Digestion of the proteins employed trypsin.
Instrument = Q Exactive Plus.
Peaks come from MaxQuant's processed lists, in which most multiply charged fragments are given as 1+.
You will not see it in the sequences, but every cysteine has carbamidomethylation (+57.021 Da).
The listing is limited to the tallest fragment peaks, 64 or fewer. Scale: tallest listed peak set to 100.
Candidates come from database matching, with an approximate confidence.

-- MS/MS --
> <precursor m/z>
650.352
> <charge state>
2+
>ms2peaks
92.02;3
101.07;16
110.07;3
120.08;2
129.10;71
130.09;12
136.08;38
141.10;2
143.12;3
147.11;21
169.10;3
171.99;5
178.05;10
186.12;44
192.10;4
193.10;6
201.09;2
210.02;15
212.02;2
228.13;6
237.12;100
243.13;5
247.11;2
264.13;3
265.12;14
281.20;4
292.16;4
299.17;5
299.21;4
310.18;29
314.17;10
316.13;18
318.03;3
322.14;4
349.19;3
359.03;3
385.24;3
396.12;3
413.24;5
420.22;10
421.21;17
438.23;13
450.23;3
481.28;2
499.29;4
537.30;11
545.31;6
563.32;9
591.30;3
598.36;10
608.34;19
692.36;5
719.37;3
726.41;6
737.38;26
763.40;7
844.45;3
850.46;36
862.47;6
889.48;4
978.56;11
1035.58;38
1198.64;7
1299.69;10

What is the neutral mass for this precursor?
Subtract 1.00728 from the m/z and multiply the result by 2: 1298.689 Da.

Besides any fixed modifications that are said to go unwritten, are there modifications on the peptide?
No.

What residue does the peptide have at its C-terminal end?
That is lysine (K).

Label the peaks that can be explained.
y(1) 147.11; y(2) 310.18; y(3) 438.23; y(4) 537.30; y(5) 608.34; y(6) 737.38; y(7) 850.46; y(8) 978.56; y(9) 1035.58; y(10) 1198.64; b(2) 265.12; b(3) 322.14; b(4) 450.23; b(5) 563.32; b(6) 692.36; b(7) 763.40; b(8) 862.47; y(1)-H2O 129.10; y(1)-NH3 130.09; y(2)-H2O 292.16; y(3)-H2O 420.22; y(3)-NH3 421.21; y(6)-H2O 719.37; b(2)-H2O 247.11; b(5)-H2O 545.31; b(8)-H2O 844.45; a(2) 237.12; p 1299.69; internal GK 186.12; internal EA 201.09; internal VQ 228.13; internal LE 243.13; internal AVQ 299.17; internal GKL 299.21; internal LEA 314.17; internal YGK 349.19; internal LEAV 413.24; Imm-Q 101.07; Imm-Y 136.08

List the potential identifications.
- TYGKLEAVQYK (prob. 99%)